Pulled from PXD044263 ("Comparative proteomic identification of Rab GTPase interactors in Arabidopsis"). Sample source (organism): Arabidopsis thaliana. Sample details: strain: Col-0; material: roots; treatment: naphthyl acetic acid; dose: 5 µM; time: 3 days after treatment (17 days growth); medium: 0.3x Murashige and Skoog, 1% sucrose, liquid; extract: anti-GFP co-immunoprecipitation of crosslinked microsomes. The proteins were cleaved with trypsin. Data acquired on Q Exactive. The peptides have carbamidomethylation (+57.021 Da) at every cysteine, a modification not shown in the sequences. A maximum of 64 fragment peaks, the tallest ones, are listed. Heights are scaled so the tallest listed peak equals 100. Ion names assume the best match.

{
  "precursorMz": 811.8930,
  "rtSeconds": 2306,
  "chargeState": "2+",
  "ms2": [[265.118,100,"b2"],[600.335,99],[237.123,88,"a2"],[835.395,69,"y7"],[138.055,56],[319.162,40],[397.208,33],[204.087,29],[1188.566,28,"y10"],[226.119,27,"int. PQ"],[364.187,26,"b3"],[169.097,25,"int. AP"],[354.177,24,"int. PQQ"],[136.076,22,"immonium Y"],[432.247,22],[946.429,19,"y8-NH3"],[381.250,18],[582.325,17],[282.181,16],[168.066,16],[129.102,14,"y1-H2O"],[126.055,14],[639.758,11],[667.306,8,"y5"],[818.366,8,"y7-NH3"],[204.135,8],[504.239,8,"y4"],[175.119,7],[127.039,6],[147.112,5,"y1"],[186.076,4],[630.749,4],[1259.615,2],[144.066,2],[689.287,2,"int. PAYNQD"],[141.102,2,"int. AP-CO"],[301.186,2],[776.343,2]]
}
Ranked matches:
1. TYVAPQQPAYNQDK - 99%
Modified residues: none
Chemical formula: C72H107N19O24
Calculated monoisotopic mass: 1621.7736 Da
Precursor mass error: -1.3 ppm
Backbone bonds with an ion: 7 of 13
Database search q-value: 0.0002
Neutral mass: 1621.771 Da